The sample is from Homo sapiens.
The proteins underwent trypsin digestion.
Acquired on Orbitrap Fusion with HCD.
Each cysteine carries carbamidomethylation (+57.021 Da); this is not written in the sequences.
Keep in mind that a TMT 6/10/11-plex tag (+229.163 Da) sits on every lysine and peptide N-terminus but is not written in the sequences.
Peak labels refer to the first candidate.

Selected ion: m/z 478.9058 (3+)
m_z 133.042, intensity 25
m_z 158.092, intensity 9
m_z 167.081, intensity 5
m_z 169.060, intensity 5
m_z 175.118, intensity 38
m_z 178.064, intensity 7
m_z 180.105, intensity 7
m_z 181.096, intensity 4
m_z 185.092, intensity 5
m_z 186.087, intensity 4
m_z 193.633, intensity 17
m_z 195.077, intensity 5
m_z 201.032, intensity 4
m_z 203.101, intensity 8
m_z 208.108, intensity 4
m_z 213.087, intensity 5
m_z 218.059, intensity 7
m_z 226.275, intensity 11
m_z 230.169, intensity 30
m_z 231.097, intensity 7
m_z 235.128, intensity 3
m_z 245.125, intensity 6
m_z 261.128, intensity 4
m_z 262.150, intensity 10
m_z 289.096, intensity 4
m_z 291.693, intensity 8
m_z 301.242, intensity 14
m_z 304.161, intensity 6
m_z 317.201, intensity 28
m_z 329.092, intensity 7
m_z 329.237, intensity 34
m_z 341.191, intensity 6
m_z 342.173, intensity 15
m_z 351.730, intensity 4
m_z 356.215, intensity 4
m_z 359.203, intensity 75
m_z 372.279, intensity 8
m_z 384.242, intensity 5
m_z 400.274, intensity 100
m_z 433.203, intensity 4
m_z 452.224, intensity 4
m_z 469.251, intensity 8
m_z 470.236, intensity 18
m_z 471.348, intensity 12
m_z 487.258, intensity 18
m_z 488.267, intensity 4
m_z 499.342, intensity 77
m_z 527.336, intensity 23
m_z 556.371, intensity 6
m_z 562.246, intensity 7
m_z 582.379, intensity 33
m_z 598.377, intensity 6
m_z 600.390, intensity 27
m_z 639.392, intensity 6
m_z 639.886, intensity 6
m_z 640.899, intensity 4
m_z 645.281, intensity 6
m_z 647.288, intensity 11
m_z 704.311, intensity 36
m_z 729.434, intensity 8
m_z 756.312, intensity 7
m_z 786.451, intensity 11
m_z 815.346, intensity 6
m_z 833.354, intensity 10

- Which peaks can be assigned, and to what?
  y1 +R 175.118, y2 +E 304.161, y3 +E 433.203, y4 +E 562.246, b1 +S 317.201, b3 +PL 527.336, b4 +A 598.377, y1-NH3 158.092, y5-CH4SO 645.281, a3 499.342, cleaved tag 230.169

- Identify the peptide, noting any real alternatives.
  SPLAQM(+15.99)EEER (confidence 99%)

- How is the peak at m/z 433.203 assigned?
  m/z 433.203 is labelled y3, which refers to the last 3 residues (EER), charge 1+.

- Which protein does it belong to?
  Septin-7 (SEPTIN7, Q16181), residues 334 to 343.

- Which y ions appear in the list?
  y1, y2, y3 and y4.